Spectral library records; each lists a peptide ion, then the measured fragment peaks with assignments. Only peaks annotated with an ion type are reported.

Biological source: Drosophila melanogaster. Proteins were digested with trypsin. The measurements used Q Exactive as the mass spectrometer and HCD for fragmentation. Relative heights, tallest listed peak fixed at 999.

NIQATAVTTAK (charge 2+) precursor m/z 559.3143
101.071 157 imm. Q
129.103 183 y1-18
130.086 92 y1-17
145.097 106 int(AT-28)
147.113 162 y1
155.082 51 int(AT-18)
173.093 79 int(AT)
200.103 57 int(QA)
200.139 999 a2
201.123 77 y2-17
211.108 21 b2-17
218.150 53 y2
226.119 34 int(ATA-18)
228.134 153 b2
242.150 34 int(IQ)
244.129 27 int(ATA)
283.141 23 int(QAT-18)
301.150 22 int(QAT)
319.197 68 y3
339.167 31 b3-17
343.198 20 int(ATAV)
356.195 73 b3
372.190 27 int(QATA)
420.246 208 y4
436.746 92 y9-18^2+
519.315 80 y5
590.351 84 y6
691.401 123 y7
744.419 33 y8-18
762.436 225 y8
872.482 49 y9-18
873.469 130 y9-17
890.497 193 y9
ID confidence: confident, 99%

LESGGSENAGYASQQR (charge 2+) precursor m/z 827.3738
102.055 54 imm. E
175.119 70 y1
215.139 523 a2
243.134 306 b2
303.177 82 y2
431.236 78 y3
513.233 69 b6-18
518.269 410 y4
589.307 476 y5
752.368 274 y6
809.390 999 y7
880.431 455 y8
994.471 460 y9
1123.500 214 y10
1210.525 147 y11
1267.565 91 y12
1324.576 88 y13
1394.577 73 y14-17
1411.614 350 y14
ID confidence: confident, 99%